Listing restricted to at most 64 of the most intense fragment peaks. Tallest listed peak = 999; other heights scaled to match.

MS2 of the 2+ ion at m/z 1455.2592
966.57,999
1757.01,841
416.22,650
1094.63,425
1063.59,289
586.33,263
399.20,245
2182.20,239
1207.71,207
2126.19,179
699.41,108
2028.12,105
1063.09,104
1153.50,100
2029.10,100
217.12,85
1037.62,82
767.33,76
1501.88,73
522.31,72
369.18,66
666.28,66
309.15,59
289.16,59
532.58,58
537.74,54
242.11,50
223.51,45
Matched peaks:
m/z 416.22: y4+
m/z 586.33: y6+
m/z 699.41: y7+
m/z 966.57: y10+
m/z 1037.62: y11+
m/z 1094.63: y12+
m/z 1207.71: y13+
m/z 1757.01: y19+
m/z 2028.12: y22+
m/z 1063.09: y23++
m/z 2182.20: y24+
m/z 242.11: b3+
m/z 1153.50: b14+
m/z 399.20: y4-NH3+
m/z 767.33: b10-H2O+
m/z 369.18: int(PP[Oxidation]GT)
Best match: GPSGEAGTAGPP[Oxidation]GTPGPQGLLGAPGILGLPGSR 0.35
Measured neutral mass: 2908.504 Da

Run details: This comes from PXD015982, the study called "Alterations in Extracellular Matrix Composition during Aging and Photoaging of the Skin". The material is from Homo sapiens. Conditions of this sample: material: skin, hip; extract: insoluble ECM fraction (CNBr digest). Proteins were proteolysed with trypsin. The mass spectrometer used was LTQ Orbitrap Velos, with HCD as the fragmentation method.